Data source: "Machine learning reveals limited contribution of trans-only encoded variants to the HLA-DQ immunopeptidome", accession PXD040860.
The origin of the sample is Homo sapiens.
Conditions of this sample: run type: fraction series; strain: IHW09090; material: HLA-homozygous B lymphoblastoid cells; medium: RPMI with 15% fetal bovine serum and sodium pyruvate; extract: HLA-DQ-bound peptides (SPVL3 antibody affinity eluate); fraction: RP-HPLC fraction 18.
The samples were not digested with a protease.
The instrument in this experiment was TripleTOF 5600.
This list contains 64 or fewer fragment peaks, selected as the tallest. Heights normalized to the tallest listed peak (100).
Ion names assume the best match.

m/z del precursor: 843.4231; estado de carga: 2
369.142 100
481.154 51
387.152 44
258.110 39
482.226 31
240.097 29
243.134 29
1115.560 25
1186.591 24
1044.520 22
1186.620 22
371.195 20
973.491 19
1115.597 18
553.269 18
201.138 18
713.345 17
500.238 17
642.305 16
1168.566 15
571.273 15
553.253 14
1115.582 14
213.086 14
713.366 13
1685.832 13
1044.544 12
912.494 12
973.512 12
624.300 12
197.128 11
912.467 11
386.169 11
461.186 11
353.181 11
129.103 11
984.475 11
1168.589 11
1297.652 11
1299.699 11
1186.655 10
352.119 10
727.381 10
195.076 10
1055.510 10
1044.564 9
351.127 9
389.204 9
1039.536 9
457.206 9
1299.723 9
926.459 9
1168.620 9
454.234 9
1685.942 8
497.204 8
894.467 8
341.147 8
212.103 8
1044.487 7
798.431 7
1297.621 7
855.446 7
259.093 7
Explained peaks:
y3 +QEL: 389.204
y8: 973.491
y9 +A: 1044.544
y10 +A: 1115.560
y11 +A: 1186.620
y12 +L: 1299.699
b2 +EE: 259.093
b3 +Q: 387.152
b4 +L: 500.238
b5 +A: 571.273
b6 +A: 642.305
b7 +A: 713.345
b9 +KA: 912.467
b11 +QQ: 1168.589
b12 +E: 1297.652
y2-H2O: 243.134
y3-H2O: 371.195
b3-H2O: 369.142
b4-H2O: 482.226
b5-H2O: 553.269
b6-H2O: 624.300
b9-H2O: 894.467
p: 1685.832
EQ-H2O internal: 240.097
EQ internal: 258.110
QQE internal: 386.169
AQQE internal: 457.206
Ranked matches:
1) EEQLAAAKAQQEQEL (firm)
PTMs: none; Monoisotopic mass: 1684.8268 Da; Bonds covered: 9 of 14; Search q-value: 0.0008; Residues whose order the peaks leave open: K8-A9, Q13-L15